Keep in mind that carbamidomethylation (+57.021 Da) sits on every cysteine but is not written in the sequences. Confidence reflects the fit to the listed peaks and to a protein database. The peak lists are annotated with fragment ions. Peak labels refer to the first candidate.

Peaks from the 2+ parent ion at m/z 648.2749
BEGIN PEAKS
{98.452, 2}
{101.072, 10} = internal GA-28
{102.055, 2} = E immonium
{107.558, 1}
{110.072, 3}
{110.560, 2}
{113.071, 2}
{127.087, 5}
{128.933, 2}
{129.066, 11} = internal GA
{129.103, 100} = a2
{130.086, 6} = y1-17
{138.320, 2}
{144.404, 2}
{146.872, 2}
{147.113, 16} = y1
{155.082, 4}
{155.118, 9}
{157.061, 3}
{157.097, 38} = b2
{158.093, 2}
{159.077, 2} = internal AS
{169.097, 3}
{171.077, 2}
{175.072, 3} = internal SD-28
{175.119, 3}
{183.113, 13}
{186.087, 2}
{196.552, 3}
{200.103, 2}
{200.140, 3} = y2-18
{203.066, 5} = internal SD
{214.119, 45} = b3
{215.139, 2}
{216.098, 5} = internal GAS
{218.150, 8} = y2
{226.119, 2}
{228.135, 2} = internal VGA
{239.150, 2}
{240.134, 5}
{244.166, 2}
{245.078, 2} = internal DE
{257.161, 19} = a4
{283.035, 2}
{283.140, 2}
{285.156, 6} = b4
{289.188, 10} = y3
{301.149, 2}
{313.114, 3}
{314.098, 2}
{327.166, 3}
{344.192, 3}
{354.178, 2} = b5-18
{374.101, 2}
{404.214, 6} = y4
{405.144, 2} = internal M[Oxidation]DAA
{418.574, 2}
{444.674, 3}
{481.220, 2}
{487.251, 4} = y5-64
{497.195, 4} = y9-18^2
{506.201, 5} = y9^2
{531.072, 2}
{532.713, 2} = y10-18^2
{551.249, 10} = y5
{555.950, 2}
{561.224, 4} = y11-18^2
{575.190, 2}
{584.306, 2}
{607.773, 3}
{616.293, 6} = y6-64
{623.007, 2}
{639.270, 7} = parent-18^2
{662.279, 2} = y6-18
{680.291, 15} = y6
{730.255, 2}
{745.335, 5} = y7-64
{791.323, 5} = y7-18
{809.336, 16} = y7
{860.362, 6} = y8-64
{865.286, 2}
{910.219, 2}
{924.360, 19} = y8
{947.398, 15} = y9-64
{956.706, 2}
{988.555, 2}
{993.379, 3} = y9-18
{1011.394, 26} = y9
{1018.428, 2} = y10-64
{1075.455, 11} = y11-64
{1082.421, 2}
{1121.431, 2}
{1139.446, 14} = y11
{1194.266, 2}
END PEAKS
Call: GVGASDEEM[Oxidation]DAAK (prob. 99%)
Modifications: oxidation on M9
Elemental formula: C50H82N14O24S
Precursor error: +0.4 ppm
Matched intensity: 78%
Protein match: Scinderin like b (scinlb, A0A671XT38)
Protein positions: 607-619
Species: Sparus aurata

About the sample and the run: Organism of origin: Sparus aurata. Recorded for this sample: material: liver; trial: net handling; time: 45 days. Proteins were digested with trypsin. The mass spectrometer was Q Exactive.